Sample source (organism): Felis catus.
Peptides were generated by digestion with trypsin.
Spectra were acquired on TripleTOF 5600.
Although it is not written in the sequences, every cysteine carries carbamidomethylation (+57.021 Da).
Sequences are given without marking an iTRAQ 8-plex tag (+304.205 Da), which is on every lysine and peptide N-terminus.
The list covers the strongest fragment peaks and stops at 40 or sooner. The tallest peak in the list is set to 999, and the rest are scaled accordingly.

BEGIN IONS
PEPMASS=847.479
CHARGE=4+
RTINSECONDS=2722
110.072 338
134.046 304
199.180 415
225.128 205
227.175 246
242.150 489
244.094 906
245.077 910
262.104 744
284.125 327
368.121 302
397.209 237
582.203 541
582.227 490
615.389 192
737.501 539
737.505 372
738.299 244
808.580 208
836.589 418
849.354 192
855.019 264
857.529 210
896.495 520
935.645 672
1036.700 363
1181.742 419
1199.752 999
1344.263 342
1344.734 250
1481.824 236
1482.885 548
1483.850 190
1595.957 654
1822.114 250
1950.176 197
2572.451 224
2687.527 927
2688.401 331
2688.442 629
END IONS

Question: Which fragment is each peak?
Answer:
m/z 110.072: imm(H)
m/z 134.046: y1
m/z 199.180: internal-LL-CO
m/z 227.175: internal-LL
m/z 242.150: internal-LQ
m/z 244.094: y2-H2O
m/z 245.077: y2-NH3
m/z 262.104: y2
m/z 284.125: internal-PGE
m/z 368.121: internal-HDD
m/z 397.209: internal-PGEL
m/z 737.505: b1
m/z 808.580: a2
m/z 836.589: b2
m/z 855.019: b10++
m/z 896.495: y16++
m/z 935.645: b3
m/z 1036.700: b4
m/z 1181.742: b5-H2O
m/z 1199.752: b5
m/z 1344.263: b19++
m/z 1482.885: b8
m/z 1595.957: b9
m/z 1822.114: b11
m/z 1950.176: b12
m/z 2572.451: b18
m/z 2687.527: b19

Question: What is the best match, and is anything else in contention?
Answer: KVVTYPGELLLQGVHDDVDIVLLQD (confidence 99%)

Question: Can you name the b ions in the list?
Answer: b1, b2, b3, b4, b5, b8, b9, b10, b11, b12, b18 and b19.

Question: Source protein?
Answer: Costars family protein ABRACL (ABRACL, A0ABI7X2B7), residues 105 to 129.